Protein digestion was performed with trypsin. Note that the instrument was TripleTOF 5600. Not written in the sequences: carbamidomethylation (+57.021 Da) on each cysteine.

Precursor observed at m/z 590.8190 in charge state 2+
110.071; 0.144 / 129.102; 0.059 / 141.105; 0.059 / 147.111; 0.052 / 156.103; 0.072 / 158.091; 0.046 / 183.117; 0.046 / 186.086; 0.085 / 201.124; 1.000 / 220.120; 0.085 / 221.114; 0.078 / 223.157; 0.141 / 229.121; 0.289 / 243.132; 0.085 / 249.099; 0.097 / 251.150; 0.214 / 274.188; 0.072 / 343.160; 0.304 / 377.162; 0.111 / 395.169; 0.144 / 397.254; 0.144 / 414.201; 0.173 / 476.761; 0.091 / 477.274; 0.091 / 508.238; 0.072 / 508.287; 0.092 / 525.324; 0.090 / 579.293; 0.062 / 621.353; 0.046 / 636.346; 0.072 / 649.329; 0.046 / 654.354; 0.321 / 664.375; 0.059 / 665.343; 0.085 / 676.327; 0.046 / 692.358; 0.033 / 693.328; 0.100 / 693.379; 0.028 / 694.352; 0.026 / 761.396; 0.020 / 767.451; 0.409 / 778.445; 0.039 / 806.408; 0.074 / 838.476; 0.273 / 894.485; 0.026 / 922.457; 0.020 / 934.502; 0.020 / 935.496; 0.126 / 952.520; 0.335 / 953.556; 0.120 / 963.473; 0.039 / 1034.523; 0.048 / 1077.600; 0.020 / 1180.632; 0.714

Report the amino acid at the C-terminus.
K = lysine.

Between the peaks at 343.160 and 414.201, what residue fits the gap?
The gap is 71.041, which matches alanine (A), residue mass 71.037.

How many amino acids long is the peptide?
10 residues long.

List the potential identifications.
* DINALEQHIK [secure, 99%]

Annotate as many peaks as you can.
201.124 (a2), 1180.632 (precursor), 767.451 (y6), 952.520 (y8), 654.354 (y5), 343.160 (b3), 229.121 (b2), 838.476 (y7), 251.150 (HI internal), 414.201 (b4), 395.169 (EQH internal), 110.071 (immonium H), 397.254 (y3), 223.157 (HI-CO internal), 935.496 (y8-NH3), 508.287 (y4-NH3), 476.761 (y8++), 525.324 (y4), 186.086 (NA internal), 243.132 (LE internal), 636.346 (y5-H2O), 129.102 (y1-H2O), 147.111 (y1), 1034.523 (b9), 158.091 (NA-CO internal), 934.502 (y8-H2O)

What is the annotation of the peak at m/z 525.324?
m/z 525.324 corresponds to y4, i.e. the last 4 residues (QHIK), charge 1+.